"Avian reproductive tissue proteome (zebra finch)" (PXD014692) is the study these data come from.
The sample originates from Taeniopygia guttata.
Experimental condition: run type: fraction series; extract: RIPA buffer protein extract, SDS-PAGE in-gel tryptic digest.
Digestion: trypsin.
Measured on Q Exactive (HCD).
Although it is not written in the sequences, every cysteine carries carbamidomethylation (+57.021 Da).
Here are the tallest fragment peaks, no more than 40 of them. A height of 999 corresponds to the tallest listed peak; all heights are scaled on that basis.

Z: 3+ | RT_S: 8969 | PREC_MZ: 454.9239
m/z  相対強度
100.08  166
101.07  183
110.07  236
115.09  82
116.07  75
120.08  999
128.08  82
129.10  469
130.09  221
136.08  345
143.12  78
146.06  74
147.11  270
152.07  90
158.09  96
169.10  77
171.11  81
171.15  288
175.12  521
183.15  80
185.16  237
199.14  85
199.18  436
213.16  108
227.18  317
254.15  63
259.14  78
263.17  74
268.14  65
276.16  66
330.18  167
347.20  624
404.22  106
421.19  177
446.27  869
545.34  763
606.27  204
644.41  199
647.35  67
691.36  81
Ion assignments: 175.12: y1+ +R, 276.16: y2+ +T, 347.20: y3+ +A, 446.27: y4+ +V, 545.34: y5+ +V, 644.41: y6+ +V, 171.11: b2+ +LG, 606.27: b5+ +QCF, 158.09: y1-NH3+, 259.14: y2-NH3+, 330.18: y3-NH3+, 143.12: a2+, 171.15: int. VV-CO, 185.16: int. LV-CO, 199.14: int. VV, 213.16: int. LV, 421.19: int. CFL, 101.07: Imm-Q, 120.08: Imm-F
What it could be:
#1 LGQCFLVVVATR (confident, 99%)
PTMs: only the fixed ones; Intensity explained: 63%; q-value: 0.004; Termini: one end was not made by the enzyme